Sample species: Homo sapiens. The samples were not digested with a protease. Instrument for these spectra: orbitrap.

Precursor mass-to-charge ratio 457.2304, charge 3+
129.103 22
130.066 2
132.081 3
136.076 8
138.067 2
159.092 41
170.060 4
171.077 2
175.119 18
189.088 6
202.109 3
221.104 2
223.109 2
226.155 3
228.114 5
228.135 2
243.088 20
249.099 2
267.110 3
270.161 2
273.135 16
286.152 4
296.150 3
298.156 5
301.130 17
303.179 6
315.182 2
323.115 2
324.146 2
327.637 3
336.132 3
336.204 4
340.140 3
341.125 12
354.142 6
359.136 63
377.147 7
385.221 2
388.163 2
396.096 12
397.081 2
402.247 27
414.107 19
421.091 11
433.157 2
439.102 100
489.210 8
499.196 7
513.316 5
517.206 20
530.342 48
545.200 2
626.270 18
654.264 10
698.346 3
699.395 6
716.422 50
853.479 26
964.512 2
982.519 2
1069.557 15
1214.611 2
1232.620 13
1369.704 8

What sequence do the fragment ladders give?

The precursor appears at m/z 457.2304 with charge 3+; its neutral mass is 1368.669 Da.

y series from the C-terminal end, starting value H2O + H+ (19.018):
y1 175.119: +156.101 = R
y2 303.179: +128.060 = Q
y3 402.247: +99.068 = V
y4 530.342: +128.095 = K
y5 716.422: +186.080 = W
y6 853.479: +137.057 = H
y7 982.519: +129.040 = E
y8 1069.557: +87.038 = S
y9 1232.620: +163.063 = Y
From the last y ion to the intact peptide (MH+): 137.06 = H

b ions, from the N-terminus, starting at a proton (1.007):
b2 301.130: +300.123 = maybe H + Y, or N + W; order not shown
b3 388.163: +87.033 = S
b4 517.206: +129.043 = E
b5 654.264: +137.058 = H

The spectrum is assigned to HYSEHWKVQR, calculated mass 1368.669 Da.

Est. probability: 0.99
Ions assigned:
175.119: y1
303.179: y2
402.247: y3
530.342: y4
716.422: y5
853.479: y6
982.519: y7
1069.557: y8
1232.620: y9
301.130: b2
388.163: b3
517.206: b4
654.264: b5
327.637: b5^2
286.152: y2-NH3
385.221: y3-NH3
513.316: y4-NH3
699.395: y5-NH3
964.512: y7-H2O
1214.611: y9-H2O
499.196: b4-H2O
273.135: a2
489.210: a4
626.270: a5
228.135: int VQ
249.099: int EH-H2O
267.110: int EH
296.150: int HW-CO
315.182: int WK
324.146: int HW
336.132: int SEH-H2O
354.142: int SEH
136.076: imm Y
159.092: imm W